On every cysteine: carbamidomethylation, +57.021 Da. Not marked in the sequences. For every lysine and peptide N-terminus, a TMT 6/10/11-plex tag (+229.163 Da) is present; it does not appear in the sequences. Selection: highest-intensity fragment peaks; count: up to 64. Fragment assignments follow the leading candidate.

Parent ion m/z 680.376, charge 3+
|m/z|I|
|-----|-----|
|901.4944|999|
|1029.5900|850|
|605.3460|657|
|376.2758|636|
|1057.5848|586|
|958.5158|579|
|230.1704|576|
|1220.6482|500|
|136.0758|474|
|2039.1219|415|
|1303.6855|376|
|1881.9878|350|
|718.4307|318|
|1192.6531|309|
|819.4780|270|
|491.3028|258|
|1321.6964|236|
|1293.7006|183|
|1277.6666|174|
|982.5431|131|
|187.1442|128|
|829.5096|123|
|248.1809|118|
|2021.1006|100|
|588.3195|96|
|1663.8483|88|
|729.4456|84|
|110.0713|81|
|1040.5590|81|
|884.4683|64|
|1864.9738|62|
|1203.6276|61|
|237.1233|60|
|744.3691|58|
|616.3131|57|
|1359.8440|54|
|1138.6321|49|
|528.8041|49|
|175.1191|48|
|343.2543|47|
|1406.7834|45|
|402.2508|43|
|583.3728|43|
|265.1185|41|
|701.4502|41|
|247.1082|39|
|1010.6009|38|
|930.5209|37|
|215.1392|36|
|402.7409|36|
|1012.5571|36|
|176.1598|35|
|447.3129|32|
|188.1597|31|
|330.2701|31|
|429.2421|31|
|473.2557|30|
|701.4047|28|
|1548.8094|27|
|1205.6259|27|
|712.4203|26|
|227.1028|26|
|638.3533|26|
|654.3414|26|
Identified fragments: 376.2758 -> y1 | 491.3028 -> y2 | 605.3460 -> y3 | 718.4307 -> y4 | 819.4780 -> y5 | 982.5431 -> y6 | 1138.6321 -> y8 | 343.2543 -> b1 | 729.4456 -> b4 | 901.4944 -> b6 | 958.5158 -> b7 | 1057.5848 -> b8 | 1220.6482 -> b9 | 1321.6964 -> b10 | 1548.8094 -> b12 | 1663.8483 -> b13 | 588.3195 -> y3-NH3 | 701.4047 -> y4-NH3 | 583.3728 -> b3-NH3 | 712.4203 -> b4-NH3 | 884.4683 -> b6-NH3 | 1040.5590 -> b8-NH3 | 1203.6276 -> b9-NH3 | 1303.6855 -> b10-H2O | 701.4502 -> a4 | 930.5209 -> a7 | 1029.5900 -> a8 | 1192.6531 -> a9 | 1293.7006 -> a10 | 2039.1219 -> precursor | 187.1442 -> int(TL-CO) | 215.1392 -> int(TL) | 237.1233 -> int(YT-CO) | 247.1082 -> int(YT-H2O) | 265.1185 -> int(YT) | 136.0758 -> Imm-Y | 230.1704 -> tag ion
Match: LRTEGDGVYTLNDK (prob. 0.99)
Molecular formula: C83[13C]8H149N21[15N]2O29
Share of listed intensity explained: 84%
Backbone bonds with an ion: 10 of 13
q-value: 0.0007
Measured neutral mass: 2038.106 Da
Residues whose order the peaks leave open: R2-E4, G5-D6

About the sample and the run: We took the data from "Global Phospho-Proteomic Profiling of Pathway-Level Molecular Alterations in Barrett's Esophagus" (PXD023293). Sample origin: Homo sapiens. Experimental condition: material: esophageal biopsy; multiplexed: Barrett's esophagus, paired adjacent normal and non-Barrett's control biopsies. Digestion protease: trypsin. The peptides were measured on Q Exactive HF-X. Note that fragments of known charge are reported as if singly charged.